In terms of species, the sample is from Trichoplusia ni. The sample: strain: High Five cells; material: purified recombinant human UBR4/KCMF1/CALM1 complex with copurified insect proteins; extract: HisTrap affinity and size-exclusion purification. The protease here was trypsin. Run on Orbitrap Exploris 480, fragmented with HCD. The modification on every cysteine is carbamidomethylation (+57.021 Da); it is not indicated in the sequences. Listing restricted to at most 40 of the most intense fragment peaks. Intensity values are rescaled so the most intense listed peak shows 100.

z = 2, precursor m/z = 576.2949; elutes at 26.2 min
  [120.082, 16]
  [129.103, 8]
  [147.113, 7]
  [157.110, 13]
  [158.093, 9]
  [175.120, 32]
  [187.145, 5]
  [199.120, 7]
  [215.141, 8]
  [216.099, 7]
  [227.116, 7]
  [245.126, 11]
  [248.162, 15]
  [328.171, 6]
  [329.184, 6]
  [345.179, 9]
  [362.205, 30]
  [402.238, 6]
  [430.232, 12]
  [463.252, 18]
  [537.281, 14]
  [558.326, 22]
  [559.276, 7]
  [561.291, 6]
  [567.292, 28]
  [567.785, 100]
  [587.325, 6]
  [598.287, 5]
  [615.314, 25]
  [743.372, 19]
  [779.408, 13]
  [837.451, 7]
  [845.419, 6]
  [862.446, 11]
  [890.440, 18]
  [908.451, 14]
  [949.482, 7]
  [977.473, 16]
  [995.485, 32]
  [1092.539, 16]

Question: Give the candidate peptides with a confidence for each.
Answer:
1) RSELEQFSR	very high, 99%

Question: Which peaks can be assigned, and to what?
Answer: 120.082 -> imm F | 157.110 -> y_1-H2O | 158.093 -> y_1-NH3 | 175.120 -> y_1 | 227.116 -> b_2-NH3 | 245.126 -> y_2-NH3 | 537.281 -> y_4 | 567.292 -> parent-H2O^2+ | 567.785 -> parent-NH3^2+ | 598.287 -> b_5-NH3 | 615.314 -> b_5 | 743.372 -> b_6 | 779.408 -> y_6 | 862.446 -> a_7 | 890.440 -> b_7 | 908.451 -> y_7 | 949.482 -> a_8 | 977.473 -> b_8 | 995.485 -> y_8

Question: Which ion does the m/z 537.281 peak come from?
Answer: The ion at m/z 537.281 is y_4, corresponding to the last 4 residues (QFSR), charge 1+.

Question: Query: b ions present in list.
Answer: b5, b6, b7 and b8.

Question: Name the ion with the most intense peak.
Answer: m/z 567.785 is due to parent-NH3^2+, that is, the whole peptide after loss of ammonia.